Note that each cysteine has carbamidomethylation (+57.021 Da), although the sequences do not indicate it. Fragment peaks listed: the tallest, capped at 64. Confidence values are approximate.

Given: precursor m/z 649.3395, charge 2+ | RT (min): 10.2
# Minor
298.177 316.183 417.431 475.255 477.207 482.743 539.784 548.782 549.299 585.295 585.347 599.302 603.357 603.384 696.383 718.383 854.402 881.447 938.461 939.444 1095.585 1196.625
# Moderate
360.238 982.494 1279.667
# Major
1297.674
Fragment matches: 298.18: b3-H2O, 316.18: b3, 360.24: y3, 475.26: y4, 482.74: y8-H2O²⁺, 539.78: y9-NH3²⁺, 585.35: y5-H2O, 603.36: y5, 718.38: y6, 881.45: y7, 938.46: b8, 982.49: y8, 1095.59: y9, 1196.63: y10, 1297.67: precursor
Likeliest peptide: TTLTYDKDGRK
How sure: very high, 99%
Elemental formula: C55H92N16O20
Intensity explained: 84%
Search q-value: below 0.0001
Protein: AcrR-family transcriptional regulator (CCNA_03453, A0A0H3CD48)
Protein positions: 173-183
Organism: Caulobacter vibrioides
Measured neutral mass: 1296.664 Da
Stretches of unproven order: G9-K11

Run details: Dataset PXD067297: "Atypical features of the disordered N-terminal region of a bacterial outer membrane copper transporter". Material from Caulobacter vibrioides NA1000 was analysed. The protease used was trypsin. The spectra were recorded on timsTOF Pro.